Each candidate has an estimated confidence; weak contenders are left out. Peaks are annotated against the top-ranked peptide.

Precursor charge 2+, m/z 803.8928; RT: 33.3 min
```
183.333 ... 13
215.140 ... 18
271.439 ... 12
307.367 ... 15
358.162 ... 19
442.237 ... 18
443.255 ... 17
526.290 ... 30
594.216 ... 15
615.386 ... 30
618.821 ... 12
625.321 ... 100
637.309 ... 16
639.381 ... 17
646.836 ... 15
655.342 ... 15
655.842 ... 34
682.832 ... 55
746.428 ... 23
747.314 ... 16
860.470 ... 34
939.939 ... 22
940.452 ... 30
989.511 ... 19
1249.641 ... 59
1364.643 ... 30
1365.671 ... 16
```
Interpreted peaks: 615.39 is y(6); 746.43 is y(7) +M; 860.47 is y(8) +N; 989.51 is y(9) +E; 1249.64 is y(11) +PY; 625.32 is y(11)^2+; 1364.64 is y(12) +D; 682.83 is y(12)^2+; 358.16 is b(3) +LED; 747.31 is b(6) +PYE; 215.14 is a(2)
Proposed sequence: LEDPYENMGAQLVK
How sure: fairly high, 90%
Modifications: none
Chemical formula: C70H111N17O24S
Mass error: +0.1 ppm
Matched intensity: 57%
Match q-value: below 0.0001
Source protein: Chaperonin GroEL (groEL2, A0A0D8FX83)
Measured neutral mass: 1605.771 Da
Termini: one end was not made by the enzyme
Residues the ladder does not order: L1-E2, P4-Y5, G9-K14

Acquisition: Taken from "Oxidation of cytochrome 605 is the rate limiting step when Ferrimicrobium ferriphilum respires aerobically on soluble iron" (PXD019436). Source organism: Ferrimicrobium acidiphilum DSM 19497. Conditions of this sample: strain: DSM 19497; material: cells. Proteolysis was carried out with trypsin. Instrument and fragmentation method: Orbitrap Fusion, HCD.